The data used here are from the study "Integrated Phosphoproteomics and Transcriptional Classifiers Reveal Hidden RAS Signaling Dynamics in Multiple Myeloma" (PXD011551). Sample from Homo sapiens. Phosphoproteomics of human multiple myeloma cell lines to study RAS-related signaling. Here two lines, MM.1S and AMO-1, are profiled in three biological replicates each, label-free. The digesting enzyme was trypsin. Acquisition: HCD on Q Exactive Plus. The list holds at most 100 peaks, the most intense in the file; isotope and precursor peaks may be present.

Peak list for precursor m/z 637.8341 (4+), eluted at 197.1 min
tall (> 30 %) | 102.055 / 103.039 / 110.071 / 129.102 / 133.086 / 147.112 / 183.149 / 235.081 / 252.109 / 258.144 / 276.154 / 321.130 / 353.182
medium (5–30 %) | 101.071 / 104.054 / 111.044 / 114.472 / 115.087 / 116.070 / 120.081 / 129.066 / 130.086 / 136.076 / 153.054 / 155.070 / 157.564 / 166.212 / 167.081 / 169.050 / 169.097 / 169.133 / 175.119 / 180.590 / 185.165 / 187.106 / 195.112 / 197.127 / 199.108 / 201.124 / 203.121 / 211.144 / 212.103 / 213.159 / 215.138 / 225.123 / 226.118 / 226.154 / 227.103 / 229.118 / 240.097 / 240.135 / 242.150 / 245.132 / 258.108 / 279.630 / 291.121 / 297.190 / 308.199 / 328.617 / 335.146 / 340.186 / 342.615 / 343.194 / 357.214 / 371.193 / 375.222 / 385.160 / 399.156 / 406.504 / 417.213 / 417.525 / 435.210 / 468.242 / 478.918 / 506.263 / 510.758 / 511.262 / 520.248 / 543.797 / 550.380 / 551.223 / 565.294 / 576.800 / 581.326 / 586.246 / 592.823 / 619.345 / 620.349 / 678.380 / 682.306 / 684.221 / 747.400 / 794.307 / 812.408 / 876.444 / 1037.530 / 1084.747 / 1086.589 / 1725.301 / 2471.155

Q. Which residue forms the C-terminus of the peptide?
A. Residue: lysine (K).

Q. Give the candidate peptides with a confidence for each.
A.
1. NHS(+79.97)QHILKDVIPPLEQLMVEK (high, 90%)

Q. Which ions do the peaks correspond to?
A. 101.07 imm. Q | 102.06 imm. E | 104.05 imm. M | 110.07 imm. H | 129.10 y1-H2O+ | 130.09 y1-NH3+ | 147.11 y1+ | 235.08 b2-NH3+ | 252.11 b2+ | 258.14 y2-H2O+ | 276.15 y2+ | 321.13 b3-H3PO4+ | 340.19 internal-PLE | 342.62 b5++ | 343.19 internal-KDV | 353.18 internal-LEQ-H2O | 357.21 y3-H2O+ | 371.19 internal-LEQ | 375.22 y3+ | 399.16 b6++ | 468.24 internal-PLEQ | 506.26 y4+ | 543.80 y9++ | 565.29 internal-PPLEQ | 581.33 internal-PLEQL | 586.25 b5-H3PO4+ | 619.35 y5+ | 620.35 y5+ iso1 | 678.38 internal-PPLEQL | 684.22 b5+ | 747.40 y6+ | 812.41 b7-H3PO4+ | 876.44 y7+ | 1086.59 y9+

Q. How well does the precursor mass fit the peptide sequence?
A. m/z calculated: 637.8303. Resulting error: +6.0 ppm.

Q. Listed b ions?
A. b2, b5 and b6.

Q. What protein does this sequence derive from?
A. Rho GTPase-activating protein 15 (ARHGAP15, Q53QZ3), residues 62 to 82.